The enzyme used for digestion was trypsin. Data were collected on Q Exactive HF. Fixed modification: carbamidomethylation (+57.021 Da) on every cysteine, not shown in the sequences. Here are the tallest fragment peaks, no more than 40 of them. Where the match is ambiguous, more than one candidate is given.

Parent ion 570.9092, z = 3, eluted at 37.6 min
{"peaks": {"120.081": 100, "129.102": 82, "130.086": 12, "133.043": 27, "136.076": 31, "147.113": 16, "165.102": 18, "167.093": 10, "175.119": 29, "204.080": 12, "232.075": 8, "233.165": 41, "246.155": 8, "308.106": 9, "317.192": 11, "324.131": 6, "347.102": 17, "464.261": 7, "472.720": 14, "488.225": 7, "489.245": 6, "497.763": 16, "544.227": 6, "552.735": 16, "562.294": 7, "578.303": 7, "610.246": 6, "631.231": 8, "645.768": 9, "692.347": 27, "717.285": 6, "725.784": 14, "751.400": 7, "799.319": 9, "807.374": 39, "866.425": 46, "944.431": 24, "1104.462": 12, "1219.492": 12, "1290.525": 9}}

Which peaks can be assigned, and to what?
175.119: y1 +R
246.155: y2 +A
317.192: y3 +A
464.261: y4 +F
578.303: y5 +N
692.347: y6 +N
807.374: y7 +D
944.431: y8 +H
472.720: y8^2+
1104.462: y9 +C
552.735: y9^2+
1219.492: y10 +D
610.246: y10^2+
1290.525: y11 +A
645.768: y11^2+
725.784: y12^2+ +C
799.319: y13^2+ +F
544.227: y9-17^2+
233.165: a2
204.080: int CA-28
232.075: int CA
308.106: int FC
347.102: int CAD
120.081: immonium F
133.043: immonium C(cam)

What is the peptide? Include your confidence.
1. IFCADCHDNNFAAR: 99%

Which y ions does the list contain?
y1, y2, y3, y4, y5, y6, y7, y8, y9, y10, y11, y12 and y13.

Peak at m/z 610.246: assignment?
The ion y10^2+ accounts for m/z 610.246: the last 10 residues (DCHDNNFAAR), charge 2+.

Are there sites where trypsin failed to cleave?
Missed cleavages: none.

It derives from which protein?
Uncharacterized protein (DPMN_053199, A0A9D4HQ08), residues 341 to 354.